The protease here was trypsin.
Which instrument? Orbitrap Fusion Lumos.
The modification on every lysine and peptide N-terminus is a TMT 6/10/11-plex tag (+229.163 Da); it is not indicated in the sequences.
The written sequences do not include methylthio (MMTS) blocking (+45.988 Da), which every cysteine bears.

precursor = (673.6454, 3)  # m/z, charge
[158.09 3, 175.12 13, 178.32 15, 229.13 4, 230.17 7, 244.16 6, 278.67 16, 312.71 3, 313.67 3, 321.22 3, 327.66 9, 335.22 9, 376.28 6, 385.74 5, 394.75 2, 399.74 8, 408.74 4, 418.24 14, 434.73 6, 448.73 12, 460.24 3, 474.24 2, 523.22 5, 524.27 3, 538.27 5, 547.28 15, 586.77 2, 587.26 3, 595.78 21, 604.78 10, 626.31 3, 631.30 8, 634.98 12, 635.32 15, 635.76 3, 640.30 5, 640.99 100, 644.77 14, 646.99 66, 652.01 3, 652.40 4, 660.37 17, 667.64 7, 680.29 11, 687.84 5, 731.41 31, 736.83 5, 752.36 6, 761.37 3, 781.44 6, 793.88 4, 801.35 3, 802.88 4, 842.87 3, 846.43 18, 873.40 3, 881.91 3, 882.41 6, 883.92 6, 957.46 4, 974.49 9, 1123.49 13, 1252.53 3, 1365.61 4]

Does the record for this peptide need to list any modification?
Yes, it has phosphorylation on S3.

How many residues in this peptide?
15 residues long.

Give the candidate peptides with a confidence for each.
TRS[Phospho]LECQDALETAAR
Estimated probability: 90%
Also possible: T[Phospho]RSLECQDALETAAR, 10%
The site of the modification is ambiguous.

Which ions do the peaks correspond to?
m/z 640.99: precursor-H3PO4+++
m/z 731.41: y7
m/z 595.78: b8-H3PO4++
m/z 846.43: y8
m/z 660.37: y6
m/z 278.67: b3-H3PO4++
m/z 547.28: y5
m/z 418.24: y4
m/z 644.77: b8++
m/z 175.12: y1
m/z 1123.49: y10
m/z 448.73: b5++
m/z 680.29: b9++
m/z 327.66: b3++
m/z 335.22: b4-H3PO4++
m/z 974.49: y9
m/z 631.30: b9-H3PO4++
m/z 399.74: b5-H3PO4++
m/z 667.64: precursor-H2O+++
m/z 230.17: whole tag
m/z 752.36: b11-H3PO4++
m/z 244.16: b2++
m/z 687.84: b10-H3PO4++
m/z 523.22: b6++
m/z 538.27: b7-H3PO4++
m/z 736.83: b10++
m/z 229.13: y2-NH3
m/z 1365.61: y12
m/z 802.88: b12-H3PO4++
m/z 957.46: y9-NH3
m/z 158.09: y1-NH3
m/z 801.35: b11++
m/z 842.87: b12-H2O++
m/z 587.26: b7++
m/z 635.76: b8-H2O++
m/z 1252.53: y11
m/z 474.24: b6-H3PO4++

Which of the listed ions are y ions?
y1, y4, y5, y6, y7, y8, y9, y10, y11 and y12.